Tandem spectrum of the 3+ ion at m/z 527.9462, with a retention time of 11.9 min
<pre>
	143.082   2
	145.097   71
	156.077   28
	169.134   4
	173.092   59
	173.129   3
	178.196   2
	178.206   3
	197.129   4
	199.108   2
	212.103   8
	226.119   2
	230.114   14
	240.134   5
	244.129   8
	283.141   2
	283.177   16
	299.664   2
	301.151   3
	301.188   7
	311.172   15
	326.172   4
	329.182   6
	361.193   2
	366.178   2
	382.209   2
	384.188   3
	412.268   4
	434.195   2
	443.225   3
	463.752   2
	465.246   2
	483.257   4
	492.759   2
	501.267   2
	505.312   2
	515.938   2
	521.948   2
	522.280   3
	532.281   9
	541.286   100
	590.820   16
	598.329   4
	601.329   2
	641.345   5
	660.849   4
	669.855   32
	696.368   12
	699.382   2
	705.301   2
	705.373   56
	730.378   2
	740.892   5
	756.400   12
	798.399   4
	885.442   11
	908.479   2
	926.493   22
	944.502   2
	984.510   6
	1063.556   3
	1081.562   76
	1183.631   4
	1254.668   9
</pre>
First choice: TAAGTVPVEGTGEKKH
Confidence: confident, 99%
Modifications: none | Elemental formula: C67H112N20O24 | Calculated mass: 1580.8158 Da | Error: +0.6 ppm | Share of listed intensity explained: 82% | Bonds covered: 12 of 15 | Source protein: Dehydrin (LOC112290692, A0A7I4AP25)
What each peak is: y(1) +H at 156.077 | y(3) +KK at 412.268 | y(6) +TGE at 699.382 | y(7) +G at 756.400 | y(8) +E at 885.442 | y(8)²⁺ at 443.225 | y(9)²⁺ +V at 492.759 | y(10) +P at 1081.562 | y(10)²⁺ at 541.286 | y(11)²⁺ +V at 590.820 | y(12)²⁺ +T at 641.345 | y(13)²⁺ +G at 669.855 | y(14)²⁺ +A at 705.373 | y(15)²⁺ +A at 740.892 | b(2) +TA at 173.092 | b(3) +A at 244.129 | b(4) +G at 301.151 | b(6) +TV at 501.267 | y(10)-H2O at 1063.556 | y(10)-H2O²⁺ at 532.281 | y(13)-H2O²⁺ at 660.849 | y(14)-H2O²⁺ at 696.368 | b(3)-H2O at 226.119 | b(4)-H2O at 283.141 | b(5)-H2O at 384.188 | b(6)-H2O at 483.257 | a(2) at 145.097 | prec-H2O³⁺ at 521.948 | int AA at 143.082 | int VP-CO at 169.134 | int VP at 197.129 | int AGT-H2O at 212.103 | int AGT at 230.114 | int PVE at 326.172 | int AGTV at 329.182 | prec-H2O³⁺+i at 522.280

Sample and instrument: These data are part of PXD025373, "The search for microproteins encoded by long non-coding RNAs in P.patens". Sample origin: Physcomitrium patens. Conditions of this sample: material: gametophore; extract: endogenous peptides. Enzyme field: none; sample not digested. MS2 spectra: HCD, acquired on Q Exactive HF.